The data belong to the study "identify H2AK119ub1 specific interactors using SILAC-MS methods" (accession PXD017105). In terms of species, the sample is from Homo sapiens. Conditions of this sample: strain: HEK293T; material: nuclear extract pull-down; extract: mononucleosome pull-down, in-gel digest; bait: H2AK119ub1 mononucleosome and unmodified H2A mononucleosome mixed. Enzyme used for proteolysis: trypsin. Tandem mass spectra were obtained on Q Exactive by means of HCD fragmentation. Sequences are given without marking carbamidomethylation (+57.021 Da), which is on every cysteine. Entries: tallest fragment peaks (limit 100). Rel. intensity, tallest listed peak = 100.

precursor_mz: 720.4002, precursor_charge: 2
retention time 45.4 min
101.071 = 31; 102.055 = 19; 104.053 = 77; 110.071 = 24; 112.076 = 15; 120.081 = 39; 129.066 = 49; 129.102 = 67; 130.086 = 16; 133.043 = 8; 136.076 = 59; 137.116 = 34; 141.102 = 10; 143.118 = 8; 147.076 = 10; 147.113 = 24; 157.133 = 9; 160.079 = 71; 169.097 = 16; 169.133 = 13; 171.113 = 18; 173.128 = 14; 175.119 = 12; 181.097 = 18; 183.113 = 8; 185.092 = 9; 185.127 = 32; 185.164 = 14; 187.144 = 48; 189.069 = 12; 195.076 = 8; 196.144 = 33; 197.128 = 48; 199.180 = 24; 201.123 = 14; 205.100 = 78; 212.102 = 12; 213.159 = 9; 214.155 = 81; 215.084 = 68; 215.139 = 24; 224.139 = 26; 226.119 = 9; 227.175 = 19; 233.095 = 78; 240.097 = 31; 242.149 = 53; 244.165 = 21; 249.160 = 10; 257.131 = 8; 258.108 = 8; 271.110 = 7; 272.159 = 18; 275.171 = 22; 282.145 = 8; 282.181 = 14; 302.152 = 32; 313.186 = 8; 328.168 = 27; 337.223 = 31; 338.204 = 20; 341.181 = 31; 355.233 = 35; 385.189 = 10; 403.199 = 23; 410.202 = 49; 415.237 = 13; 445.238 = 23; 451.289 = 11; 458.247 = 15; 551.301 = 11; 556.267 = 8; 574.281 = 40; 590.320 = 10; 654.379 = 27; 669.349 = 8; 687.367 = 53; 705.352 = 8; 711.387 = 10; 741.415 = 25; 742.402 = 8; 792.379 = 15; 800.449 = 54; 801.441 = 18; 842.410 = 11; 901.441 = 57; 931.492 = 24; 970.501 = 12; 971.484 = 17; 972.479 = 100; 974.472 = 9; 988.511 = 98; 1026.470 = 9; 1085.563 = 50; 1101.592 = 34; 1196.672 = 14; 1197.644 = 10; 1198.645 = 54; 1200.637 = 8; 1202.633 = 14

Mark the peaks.
185.127: y1 +R[Label:13C(6)15N(4)], 654.379: y6, 741.415: y7 +S, 901.441: y8 +C, 972.479: y9 +A, 1085.563: y10 +I, 1198.645: y11 +L, 242.149: b2 +QI, 355.233: b3 +L, 224.139: b2-H2O, 337.223: b3-H2O, 338.204: b3-NH3, 451.289: b4-NH3, 101.071: a1, 214.155: a2, 711.387: parent-H2O^2, 133.043: imm(C(cam))

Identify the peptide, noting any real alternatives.
* QILIACSPVSSVR[Label:13C(6)15N(4)] (99%)

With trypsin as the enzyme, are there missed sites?
No missed sites.

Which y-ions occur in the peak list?
y1, y6, y7, y8, y9, y10 and y11.